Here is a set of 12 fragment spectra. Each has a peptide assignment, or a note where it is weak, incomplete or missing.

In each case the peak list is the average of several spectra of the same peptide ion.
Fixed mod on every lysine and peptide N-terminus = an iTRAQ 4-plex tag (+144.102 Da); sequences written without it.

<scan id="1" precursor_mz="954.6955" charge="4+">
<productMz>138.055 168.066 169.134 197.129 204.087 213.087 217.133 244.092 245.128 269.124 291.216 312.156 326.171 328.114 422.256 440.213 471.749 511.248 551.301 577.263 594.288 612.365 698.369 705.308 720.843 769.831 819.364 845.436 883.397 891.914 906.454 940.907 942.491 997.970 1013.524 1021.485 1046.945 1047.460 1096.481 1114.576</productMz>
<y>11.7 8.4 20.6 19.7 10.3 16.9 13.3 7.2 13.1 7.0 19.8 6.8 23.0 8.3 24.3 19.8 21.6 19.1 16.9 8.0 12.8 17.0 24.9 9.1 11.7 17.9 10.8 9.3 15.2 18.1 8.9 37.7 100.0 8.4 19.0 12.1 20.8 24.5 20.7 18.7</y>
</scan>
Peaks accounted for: 291.216 y1 +K; 422.256 y2 +M; 551.301 y3 +E; 698.369 y4 +F; 845.436 y5 +F; 942.491 y6 +P; 471.749 y6(2+); 1013.524 y7 +A; 1114.576 y8 +T; 906.454 b6; 1021.485 b7 +D; 511.248 b7(2+); 705.308 b11(2+); 769.831 b12(2+) +E; 819.364 b13(2+) +V; 883.397 b14(2+) +Q; 940.907 b15(2+) +D; 1046.945 b17(2+) +PD; 1096.481 b18(2+) +V; 612.365 b4-H3PO4; 720.843 b12-H3PO4(2+); 891.914 b15-H3PO4(2+); 169.134 internal PV-CO; 197.129 internal PV; 213.087 internal DP; 217.133 internal PF-CO; 244.092 internal QD; 245.128 internal PF; 312.156 internal PVD; 326.171 internal PVE; 328.114 internal DPD; 440.213 internal VQDP; 1047.460 b17(2+) M+1
Call: LERS[Phospho]PVDESGDEVQDPDVPVENATAPFFEMK, probability 98%

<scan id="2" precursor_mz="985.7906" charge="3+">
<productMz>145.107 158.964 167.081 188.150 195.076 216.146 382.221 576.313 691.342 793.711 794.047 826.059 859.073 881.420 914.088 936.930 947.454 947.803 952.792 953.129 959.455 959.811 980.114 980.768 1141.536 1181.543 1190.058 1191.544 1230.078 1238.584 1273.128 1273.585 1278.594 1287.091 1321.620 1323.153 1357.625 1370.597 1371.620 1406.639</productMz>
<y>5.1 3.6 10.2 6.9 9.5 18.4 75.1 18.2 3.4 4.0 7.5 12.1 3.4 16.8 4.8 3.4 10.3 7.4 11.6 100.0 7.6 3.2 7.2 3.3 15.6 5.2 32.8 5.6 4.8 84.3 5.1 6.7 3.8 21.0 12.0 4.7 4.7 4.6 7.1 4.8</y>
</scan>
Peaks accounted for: 576.313 y6; 691.342 y7 +D; 1141.536 y21(2+); 1190.058 y22(2+) +P; 1238.584 y23(2+) +P; 826.059 y23(3+); 1370.597 y25(2+) +PS[Phospho]; 914.088 y25(3+); 216.146 b1 +A; 1230.078 y23-NH3(2+); 1321.620 y25-H3PO4(2+); 382.221 b3-H3PO4; 1181.543 b20-H2O(2+); 188.150 a1; 953.129 precursor-H3PO4(3+); 980.114 precursor-NH3(3+); 145.107 intact tag
Call: APS[Phospho]PPPTASNSSNSQSEKEDGAVSSR, probability 90%

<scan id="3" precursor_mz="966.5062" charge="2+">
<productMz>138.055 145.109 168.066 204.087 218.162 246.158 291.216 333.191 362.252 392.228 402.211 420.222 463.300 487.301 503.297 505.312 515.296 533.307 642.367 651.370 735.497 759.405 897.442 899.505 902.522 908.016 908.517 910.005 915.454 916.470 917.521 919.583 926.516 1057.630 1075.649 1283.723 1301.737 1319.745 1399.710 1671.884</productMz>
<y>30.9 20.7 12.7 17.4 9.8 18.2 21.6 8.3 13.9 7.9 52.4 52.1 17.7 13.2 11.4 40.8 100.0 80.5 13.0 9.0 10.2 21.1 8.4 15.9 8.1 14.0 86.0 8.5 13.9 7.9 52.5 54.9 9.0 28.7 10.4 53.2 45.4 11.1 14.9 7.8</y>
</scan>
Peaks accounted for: 291.216 y1 +K; 362.252 y2 +A; 463.300 y3 +T; 735.497 y4 +K; 919.583 y6 +PS; 1399.710 y10; 246.158 b1 +T; 333.191 b2 +S; 420.222 b3 +S; 533.307 b4 +L; 759.405 b6 +PE; 1301.737 y10-H3PO4; 651.370 y10-H3PO4(2+); 402.211 b3-H2O; 515.296 b4-H2O; 915.454 b8-H3PO4; 218.162 a1; 392.228 a3; 505.312 a4; 917.521 precursor-H3PO4(2+); 145.109 intact tag; 916.470 b8-H3PO4 M+1
Call: TSSLPESS[Phospho]PSKTAK, probability 85%; or TSSLPES[Phospho]SPSKTAK, probability 10%
Positional isomers that this scan does not fully resolve.

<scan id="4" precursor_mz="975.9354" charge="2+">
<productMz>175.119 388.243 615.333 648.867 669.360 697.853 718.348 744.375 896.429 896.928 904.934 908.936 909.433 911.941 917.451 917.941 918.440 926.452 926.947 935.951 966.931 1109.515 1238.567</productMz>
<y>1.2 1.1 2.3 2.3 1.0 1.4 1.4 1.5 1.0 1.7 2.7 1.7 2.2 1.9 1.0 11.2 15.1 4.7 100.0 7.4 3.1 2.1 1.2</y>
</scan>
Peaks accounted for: 175.119 y1 +R; 1109.515 y12; 1238.567 y13 +E; 388.243 b2 +SR; 917.451 y10-H2O; 615.333 b5-H3PO4; 744.375 b6-H3PO4; 918.440 b8-H3PO4; 926.947 precursor-H3PO4(2+); 966.931 precursor-H2O(2+)
Call: SRTGS[Phospho]ESSQTGASATSGR, probability 55%; or SRT[Phospho]GSESSQTGASATSGR, probability 25%; or S[Phospho]RTGSESSQTGASATSGR, probability 10%
Positional isomers that this scan does not fully resolve.

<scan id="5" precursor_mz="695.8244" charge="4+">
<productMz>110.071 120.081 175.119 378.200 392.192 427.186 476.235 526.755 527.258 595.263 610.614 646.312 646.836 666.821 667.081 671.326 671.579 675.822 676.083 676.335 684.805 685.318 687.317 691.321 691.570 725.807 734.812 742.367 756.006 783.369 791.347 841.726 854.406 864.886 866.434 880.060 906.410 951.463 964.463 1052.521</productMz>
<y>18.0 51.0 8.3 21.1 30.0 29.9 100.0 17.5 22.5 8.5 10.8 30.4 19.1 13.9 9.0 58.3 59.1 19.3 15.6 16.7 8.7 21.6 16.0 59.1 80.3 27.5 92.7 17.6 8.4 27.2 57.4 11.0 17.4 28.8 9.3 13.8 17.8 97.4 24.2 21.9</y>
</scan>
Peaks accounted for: 175.119 y1 +R; 646.312 y5; 783.369 y6 +H; 392.192 y6(2+); 854.406 y7 +A; 951.463 y8 +P; 476.235 y8(2+); 1052.521 y9 +T; 526.755 y9(2+); 964.463 y17(2+); 427.186 b6(2+); 734.812 b12(2+); 791.347 b13(2+) +I; 864.886 b14(2+) +F; 378.200 b6-H3PO4(2+); 725.807 b12-H2O(2+); 742.367 b13-H3PO4(2+); 866.434 b15-H3PO4(2+); 906.410 b15-H2O(2+); 671.326 precursor-H3PO4(4+); 691.321 precursor-H2O(4+); 691.570 precursor-NH3(4+); 110.071 imm. H; 120.081 imm. F; 527.258 y9(2+) M+1; 671.579 precursor-H3PO4(4+) M+1
Call: NSSPRS[Phospho]PTNSSEIFTPAHEENVR, probability 40%; or NSS[Phospho]PRSPTNSSEIFTPAHEENVR, probability 25%; or NS[Phospho]SPRSPTNSSEIFTPAHEENVR, probability 20%
Positional isomers that this scan does not fully resolve.

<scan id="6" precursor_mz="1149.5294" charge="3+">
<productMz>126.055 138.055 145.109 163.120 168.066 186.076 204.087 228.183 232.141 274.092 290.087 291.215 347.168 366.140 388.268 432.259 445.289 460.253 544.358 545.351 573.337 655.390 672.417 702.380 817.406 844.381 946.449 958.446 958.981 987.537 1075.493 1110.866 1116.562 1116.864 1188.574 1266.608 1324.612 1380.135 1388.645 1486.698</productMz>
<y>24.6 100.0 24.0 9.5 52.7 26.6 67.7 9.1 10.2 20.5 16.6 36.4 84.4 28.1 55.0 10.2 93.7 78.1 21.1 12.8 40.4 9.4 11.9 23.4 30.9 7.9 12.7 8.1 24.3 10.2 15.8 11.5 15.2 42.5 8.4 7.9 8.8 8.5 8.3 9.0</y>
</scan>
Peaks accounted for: 291.215 y1 +K; 388.268 y2 +P; 445.289 y3 +G; 544.358 y4 +V; 672.417 y5 +Q; 987.537 y7 +WE; 232.141 b1 +S; 347.168 b2 +D; 460.253 b3 +L; 573.337 b4 +I; 702.380 b5 +E; 817.406 b6 +D; 946.449 b7 +E; 1075.493 b8 +E; 1188.574 b9 +L; 655.390 y5-NH3; 1486.698 y12-H3PO4; 958.981 y15-H3PO4(2+); 1266.608 y20-H3PO4(2+); 1388.645 y22-H3PO4(2+); 432.259 a3; 1116.864 precursor-H3PO4(3+); 145.109 intact tag
Call: SDLIEDEELEDTGKGS[Phospho]EDEWEQVGPK, probability 85%; or SDLIEDEELEDT[Phospho]GKGSEDEWEQVGPK, probability 15%
Positional isomers that this scan does not fully resolve.

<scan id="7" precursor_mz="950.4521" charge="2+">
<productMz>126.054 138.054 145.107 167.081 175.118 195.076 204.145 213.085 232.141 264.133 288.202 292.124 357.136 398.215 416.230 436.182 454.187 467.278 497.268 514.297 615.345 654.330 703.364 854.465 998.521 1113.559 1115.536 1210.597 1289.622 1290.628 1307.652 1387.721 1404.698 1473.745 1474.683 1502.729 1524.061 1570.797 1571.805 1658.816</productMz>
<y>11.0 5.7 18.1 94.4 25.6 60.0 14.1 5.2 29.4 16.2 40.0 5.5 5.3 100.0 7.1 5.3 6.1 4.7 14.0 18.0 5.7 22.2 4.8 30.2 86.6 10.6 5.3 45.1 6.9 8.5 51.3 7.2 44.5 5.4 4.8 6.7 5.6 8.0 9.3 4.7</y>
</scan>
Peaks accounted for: 175.118 y1 +R; 288.202 y2 +I; 514.297 y4 +PE; 615.345 y5 +T; 854.465 y8 +PAA; 998.521 y10 +GS; 1113.559 y11 +D; 1210.597 y12 +P; 1307.652 y13 +P; 654.330 y13(2+); 1404.698 y14 +P; 232.141 b1 +S; 497.268 y4-NH3; 1289.622 y13-H2O; 1290.628 y13-NH3; 1473.745 y15-H3PO4; 1570.797 y16-H3PO4; 398.215 b3-H3PO4; 204.145 a1; 213.085 internal PD; 357.136 internal PDGS; 454.187 internal PPDGS; 145.107 intact tag; 1571.805 y16-H3PO4 M+1
Call: SPS[Phospho]PPPDGSPAATPEIR, probability 98%

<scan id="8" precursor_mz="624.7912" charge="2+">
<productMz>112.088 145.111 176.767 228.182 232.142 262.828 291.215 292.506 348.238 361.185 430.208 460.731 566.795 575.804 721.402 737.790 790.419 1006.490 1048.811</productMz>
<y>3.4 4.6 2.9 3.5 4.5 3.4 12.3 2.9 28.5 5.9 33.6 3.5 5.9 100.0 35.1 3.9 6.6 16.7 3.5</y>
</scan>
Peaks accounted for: 291.215 y1 +K; 348.238 y2 +G; 721.402 y5 +PFE; 232.142 b1 +S; 361.185 b2 +E; 790.419 y6-H3PO4; 430.208 b3-H3PO4; 575.804 precursor-H3PO4(2+); 145.111 intact tag
Call: SES[Phospho]PFEGK, probability 99%

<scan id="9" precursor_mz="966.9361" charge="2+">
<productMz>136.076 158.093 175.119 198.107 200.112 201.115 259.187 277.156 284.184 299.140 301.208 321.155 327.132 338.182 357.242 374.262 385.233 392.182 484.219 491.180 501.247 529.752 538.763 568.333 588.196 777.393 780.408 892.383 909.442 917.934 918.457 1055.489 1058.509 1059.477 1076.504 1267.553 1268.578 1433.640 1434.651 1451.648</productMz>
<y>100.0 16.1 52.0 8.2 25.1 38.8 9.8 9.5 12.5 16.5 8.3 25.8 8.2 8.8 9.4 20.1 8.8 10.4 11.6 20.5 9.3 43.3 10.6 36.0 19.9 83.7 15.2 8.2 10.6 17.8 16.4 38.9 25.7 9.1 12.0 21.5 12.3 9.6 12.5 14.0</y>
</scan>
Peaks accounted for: 175.119 y1 +R; 338.182 y2 +Y; 501.247 y3 +Y; 777.393 y5 +LY; 1055.489 y7 +YD; 1267.553 y9 +PD; 301.208 b1 +R; 158.093 y1-NH3; 321.155 y2-NH3; 484.219 y3-NH3; 1433.640 y11-H3PO4; 385.233 b2-NH3; 568.333 b4-H3PO4; 780.408 b6-H3PO4; 1058.509 b8-H3PO4; 529.752 b8-H3PO4(2+); 374.262 a2; 277.156 internal LY; 299.140 internal YY-CO; 327.132 internal YY; 392.182 internal YDL; 491.180 internal PDYD; 136.076 imm. Y; 1434.651 y11-H3PO4 M+1
Call: RTPS[Phospho]PDYDLYYYR, probability 70%; or RT[Phospho]PSPDYDLYYYR, probability 25%
Positional isomers that this scan does not fully resolve.

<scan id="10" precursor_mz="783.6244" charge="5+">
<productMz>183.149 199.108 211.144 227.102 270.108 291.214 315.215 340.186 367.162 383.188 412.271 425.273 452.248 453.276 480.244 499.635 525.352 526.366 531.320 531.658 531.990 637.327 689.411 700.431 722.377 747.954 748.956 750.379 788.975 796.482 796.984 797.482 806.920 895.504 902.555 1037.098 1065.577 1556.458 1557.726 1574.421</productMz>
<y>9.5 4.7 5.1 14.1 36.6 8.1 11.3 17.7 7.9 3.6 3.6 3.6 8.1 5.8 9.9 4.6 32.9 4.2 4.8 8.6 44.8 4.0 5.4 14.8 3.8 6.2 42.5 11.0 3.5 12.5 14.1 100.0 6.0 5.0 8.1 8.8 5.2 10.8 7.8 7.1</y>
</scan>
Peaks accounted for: 291.214 y1 +K; 689.411 y5; 700.431 y10(2+); 748.956 y11(2+) +P; 499.635 y11(3+); 797.482 y12(2+) +P; 531.990 y12(3+); 902.555 y14(2+) +PL; 1037.098 y17(2+) +PGD; 315.215 b2 +GI; 412.271 b3 +P; 525.352 b4 +L; 895.504 b8; 788.975 y12-NH3(2+); 1065.577 b10-H3PO4; 183.149 internal IP-CO; 199.108 internal PT; 211.144 internal IP; 227.102 internal PE; 270.108 internal PGD; 340.186 internal PEL; 367.162 internal PGDP; 383.188 internal LPGD; 453.276 internal PELL; 480.244 internal PGDPL
Call: GIPLPTGDTS[Phospho]PEPELLPGDPLPPPKEVINGNIK, probability 75%; or GIPLPTGDT[Phospho]SPEPELLPGDPLPPPKEVINGNIK, probability 10%
Positional isomers that this scan does not fully resolve.

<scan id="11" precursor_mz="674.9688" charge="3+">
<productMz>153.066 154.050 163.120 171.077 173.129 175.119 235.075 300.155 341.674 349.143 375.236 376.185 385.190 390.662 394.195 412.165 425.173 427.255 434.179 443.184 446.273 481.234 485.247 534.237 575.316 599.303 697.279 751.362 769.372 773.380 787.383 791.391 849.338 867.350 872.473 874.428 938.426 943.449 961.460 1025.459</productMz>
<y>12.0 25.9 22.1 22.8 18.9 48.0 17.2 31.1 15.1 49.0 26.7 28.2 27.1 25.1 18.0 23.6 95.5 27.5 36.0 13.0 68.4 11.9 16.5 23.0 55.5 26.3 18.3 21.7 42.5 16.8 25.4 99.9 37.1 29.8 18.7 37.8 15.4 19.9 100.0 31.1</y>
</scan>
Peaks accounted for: 175.119 y1 +R; 375.236 y3 +SI; 446.273 y4 +A; 575.316 y5 +E; 791.391 y7 +DT; 938.426 y8 +M[Oxidation]; 1025.459 y9 +S; 697.279 b5; 349.143 b5(2+); 443.184 b7(2+) +TS; 773.380 y7-H2O; 874.428 y8-CH4SO; 961.460 y9-CH4SO; 427.255 b3-H3PO4; 599.303 b5-H3PO4; 300.155 b5-H3PO4(2+); 390.662 b6-H2O(2+); 787.383 b7-H3PO4; 867.350 b7-H2O; 394.195 b7-H3PO4(2+); 434.179 b7-H2O(2+); 534.237 b9-H2O(2+); 235.075 internal SM[Oxidation]
Call: RGS[Phospho]GDTSISM[Oxidation]DTEASIR, probability 99%

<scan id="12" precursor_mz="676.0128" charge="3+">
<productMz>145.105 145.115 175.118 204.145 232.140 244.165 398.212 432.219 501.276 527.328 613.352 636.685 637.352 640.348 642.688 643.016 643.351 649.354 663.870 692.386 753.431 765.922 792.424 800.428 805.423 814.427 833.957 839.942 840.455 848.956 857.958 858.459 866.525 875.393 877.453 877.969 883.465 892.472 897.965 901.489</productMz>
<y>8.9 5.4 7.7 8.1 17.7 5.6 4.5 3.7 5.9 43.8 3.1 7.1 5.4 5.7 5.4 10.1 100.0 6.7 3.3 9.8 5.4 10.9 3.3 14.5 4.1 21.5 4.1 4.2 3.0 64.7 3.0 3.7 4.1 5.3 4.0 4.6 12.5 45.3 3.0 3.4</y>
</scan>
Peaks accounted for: 175.118 y1 +R; 501.276 y4 +PQT; 527.328 y9(2+); 613.352 y11(2+) +GD; 663.870 y12(2+) +T; 692.386 y13(2+) +G; 765.922 y14(2+) +F; 232.140 b1 +S; 640.348 y5-NH3; 753.431 y6-NH3; 866.525 y7-NH3; 800.428 y15-H3PO4(2+); 848.956 y16-H3PO4(2+); 398.212 b3-H3PO4; 875.393 b8-H3PO4; 204.145 a1; 643.351 precursor-H3PO4(3+); 145.105 intact tag
Call: SPS[Phospho]FGTGDGLLLRPQTR, probability 98%

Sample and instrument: Biological source: Mus musculus. Tandem mass spectra were obtained by HCD.